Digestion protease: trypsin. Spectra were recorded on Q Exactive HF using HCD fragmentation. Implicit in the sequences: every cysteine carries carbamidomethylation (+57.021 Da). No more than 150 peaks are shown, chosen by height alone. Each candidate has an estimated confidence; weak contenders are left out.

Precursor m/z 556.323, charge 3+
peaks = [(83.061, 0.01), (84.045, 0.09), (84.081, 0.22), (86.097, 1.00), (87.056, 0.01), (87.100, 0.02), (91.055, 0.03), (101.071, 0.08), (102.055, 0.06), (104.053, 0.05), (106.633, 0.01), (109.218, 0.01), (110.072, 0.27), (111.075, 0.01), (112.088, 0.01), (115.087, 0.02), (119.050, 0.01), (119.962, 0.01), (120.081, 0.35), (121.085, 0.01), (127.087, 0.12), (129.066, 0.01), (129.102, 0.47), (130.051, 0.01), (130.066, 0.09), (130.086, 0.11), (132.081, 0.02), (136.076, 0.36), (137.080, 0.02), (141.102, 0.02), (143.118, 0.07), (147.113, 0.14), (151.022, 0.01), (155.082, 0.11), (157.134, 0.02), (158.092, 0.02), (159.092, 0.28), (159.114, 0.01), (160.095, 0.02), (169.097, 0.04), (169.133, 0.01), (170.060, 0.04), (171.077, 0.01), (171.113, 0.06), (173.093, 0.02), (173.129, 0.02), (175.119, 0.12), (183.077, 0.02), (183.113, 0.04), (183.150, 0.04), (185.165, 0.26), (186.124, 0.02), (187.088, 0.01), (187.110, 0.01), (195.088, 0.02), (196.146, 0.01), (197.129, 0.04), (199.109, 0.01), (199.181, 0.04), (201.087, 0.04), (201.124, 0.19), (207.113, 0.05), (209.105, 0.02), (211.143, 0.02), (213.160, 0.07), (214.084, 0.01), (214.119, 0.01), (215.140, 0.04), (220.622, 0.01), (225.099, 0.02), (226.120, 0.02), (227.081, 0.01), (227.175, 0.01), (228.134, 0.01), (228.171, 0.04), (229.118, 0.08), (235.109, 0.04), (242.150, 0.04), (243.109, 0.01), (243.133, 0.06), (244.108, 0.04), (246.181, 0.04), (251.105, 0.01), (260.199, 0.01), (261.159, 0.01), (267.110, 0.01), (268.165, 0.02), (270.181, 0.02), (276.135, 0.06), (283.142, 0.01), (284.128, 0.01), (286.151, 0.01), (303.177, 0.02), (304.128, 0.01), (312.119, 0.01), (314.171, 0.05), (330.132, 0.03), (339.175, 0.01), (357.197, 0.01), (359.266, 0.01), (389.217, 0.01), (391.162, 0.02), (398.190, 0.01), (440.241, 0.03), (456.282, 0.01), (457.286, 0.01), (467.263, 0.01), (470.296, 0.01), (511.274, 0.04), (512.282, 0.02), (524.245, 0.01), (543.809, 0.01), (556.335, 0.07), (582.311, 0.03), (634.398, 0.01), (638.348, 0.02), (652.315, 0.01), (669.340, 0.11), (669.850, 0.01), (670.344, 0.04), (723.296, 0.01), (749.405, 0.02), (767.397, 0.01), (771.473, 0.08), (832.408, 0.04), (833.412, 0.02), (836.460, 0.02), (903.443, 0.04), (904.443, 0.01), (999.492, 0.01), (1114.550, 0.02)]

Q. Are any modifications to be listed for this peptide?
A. No, there is none to report.

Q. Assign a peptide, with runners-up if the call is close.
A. VIVKLDYSDFQIVK, 0.99

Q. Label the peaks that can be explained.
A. 86.097: imm. L/I, 129.102: y1-H2O+, 136.076: imm. Y, 120.081: imm. F, 185.165: a2+, 84.081: imm. K-NH3, 147.113: y1+, 130.086: y1-NH3+, 84.045: imm. Q-NH3, 101.071: imm. Q, 213.160: b2+, 228.171: y2-H2O+, 246.181: y2+, 582.311: b10-NH3++, 87.100: imm. L/I iso1, 391.162: int(DFQ), 137.080: imm. Y iso1, 836.460: y7+, 749.405: y6+, 1114.550: y9+, 634.398: y5+, 121.085: imm. F iso1, 669.850: y11-NH3++, 470.296: y4-NH3+, 359.266: y3+, 456.282: int(VKLD), 389.217: int(FQI)

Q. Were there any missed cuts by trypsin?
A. 1, after K4.

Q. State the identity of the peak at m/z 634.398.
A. What appears at m/z 634.398 is y5+, namely the last 5 residues (FQIVK), charge 1+.